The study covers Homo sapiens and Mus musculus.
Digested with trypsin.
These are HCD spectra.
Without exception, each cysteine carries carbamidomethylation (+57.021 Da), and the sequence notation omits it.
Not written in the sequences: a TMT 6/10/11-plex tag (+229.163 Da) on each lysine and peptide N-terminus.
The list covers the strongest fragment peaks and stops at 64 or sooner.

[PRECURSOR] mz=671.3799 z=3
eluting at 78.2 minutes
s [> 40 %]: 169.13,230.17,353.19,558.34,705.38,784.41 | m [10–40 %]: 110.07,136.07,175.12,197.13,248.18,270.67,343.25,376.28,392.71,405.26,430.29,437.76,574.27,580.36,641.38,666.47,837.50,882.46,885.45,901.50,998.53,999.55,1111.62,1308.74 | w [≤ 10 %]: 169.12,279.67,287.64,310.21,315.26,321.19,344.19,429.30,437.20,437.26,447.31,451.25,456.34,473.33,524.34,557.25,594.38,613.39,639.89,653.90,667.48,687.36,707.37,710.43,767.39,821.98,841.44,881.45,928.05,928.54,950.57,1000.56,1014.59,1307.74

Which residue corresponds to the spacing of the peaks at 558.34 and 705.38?
A gap of 147.04 fits methionine (M) with oxidation, residue mass 147.04.

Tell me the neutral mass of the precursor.
In daltons, 2011.118, from (m/z − 1.00728) × 3.

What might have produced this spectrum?
ISQM[Oxidation]PVILTPLHFDR
Posterior probability: 99%

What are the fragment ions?
110.07 (imm. H), 169.13 (PV-CO internal), 175.12 (y(1)), 197.13 (PV internal), 230.17 (cleaved tag), 287.64 (y(4)++), 310.21 (PVI internal), 315.26 (a(1)), 343.25 (b(1)), 392.71 (y(6)++), 430.29 (b(2)), 557.25 (y(4)-NH3), 558.34 (b(3)), 574.27 (y(4)), 641.38 (b(4)-CH4SO), 687.36 (y(5)), 705.38 (b(4)), 767.39 (y(6)-NH3), 784.41 (y(6)), 837.50 (b(6)-CH4SO), 885.45 (y(7)), 901.50 (b(6)), 998.53 (y(8)), 999.55 (y(8) isotope), 1014.59 (b(7)), 1111.62 (y(9)), 1307.74 (y(11)), 1308.74 (b(10)-NH3)

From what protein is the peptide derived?
GMP synthase [glutamine-hydrolyzing] (GMPS, P49915, Homo sapiens), residues 608 to 622 (other genes whose proteins hold it: 1).

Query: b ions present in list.
b1, b2, b3, b4, b6 and b7.

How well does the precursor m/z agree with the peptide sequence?
The mass error is +2.5 ppm, as the calculated m/z is 671.3782.

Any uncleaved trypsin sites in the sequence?
Missed sites: 0.